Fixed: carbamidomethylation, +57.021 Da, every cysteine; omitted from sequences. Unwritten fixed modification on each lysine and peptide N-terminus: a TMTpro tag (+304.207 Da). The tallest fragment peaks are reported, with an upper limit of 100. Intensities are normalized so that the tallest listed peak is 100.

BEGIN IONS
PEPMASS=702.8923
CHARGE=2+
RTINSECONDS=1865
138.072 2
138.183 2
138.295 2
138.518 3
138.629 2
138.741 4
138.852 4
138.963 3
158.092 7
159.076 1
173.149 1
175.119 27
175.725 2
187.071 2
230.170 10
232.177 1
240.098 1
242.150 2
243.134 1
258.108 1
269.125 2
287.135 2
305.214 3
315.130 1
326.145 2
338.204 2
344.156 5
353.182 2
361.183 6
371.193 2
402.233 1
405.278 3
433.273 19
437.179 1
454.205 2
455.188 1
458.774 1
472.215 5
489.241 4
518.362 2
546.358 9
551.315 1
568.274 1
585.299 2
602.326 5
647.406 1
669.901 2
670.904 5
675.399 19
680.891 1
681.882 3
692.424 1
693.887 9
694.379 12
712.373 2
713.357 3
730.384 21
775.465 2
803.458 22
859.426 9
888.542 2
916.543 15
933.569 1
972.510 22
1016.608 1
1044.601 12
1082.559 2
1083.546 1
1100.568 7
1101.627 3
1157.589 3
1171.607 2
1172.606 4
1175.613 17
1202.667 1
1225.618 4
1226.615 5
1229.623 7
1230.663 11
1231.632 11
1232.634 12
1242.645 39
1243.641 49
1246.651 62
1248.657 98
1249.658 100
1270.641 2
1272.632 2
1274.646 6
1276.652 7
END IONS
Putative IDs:
1. QLEQLQGER - 0.99
Modifications: only the fixed ones
Calculated mass: 1403.7693 Da
Bond coverage: 8 of 8
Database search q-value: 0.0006
Observed mass: 1403.770 Da
Residues whose order the peaks leave open: none
Labelled peaks:
y(1): 175.119
y(8): 972.510
b(4): 803.458
y(6): 730.384
b(1): 433.273
b(3): 675.399
b(5): 916.543
precursor-17(2+): 694.379
b(6): 1044.601
b(8): 1230.663
y(7): 859.426
b(2): 546.358
precursor-18(2+): 693.887
y(1)-17: 158.092
y(3): 361.183
y(3)-17: 344.156
y(5): 602.326
y(4)-17: 472.215
y(4): 489.241
a(1): 405.278
tag ion: 305.214
y(6)-17: 713.357
b(7): 1101.627
LEQ internal: 371.193
a(5): 888.542
LEQ-18 internal: 353.182
a(4): 775.465
a(2): 518.362
y(5)-17: 585.299
y(2)-17: 287.135
y(6)-18: 712.373
a(6): 1016.608
a(3): 647.406
a(8): 1202.667
QGE internal: 315.130

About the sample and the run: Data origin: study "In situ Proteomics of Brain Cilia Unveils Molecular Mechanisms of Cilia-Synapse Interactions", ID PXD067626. Material from Mus musculus was analysed. Conditions of this sample: extract: streptavidin-enriched biotinylated proteins; fraction: fraction 3. Proteins were cut into peptides with trypsin. Fragmentation was done with HCD.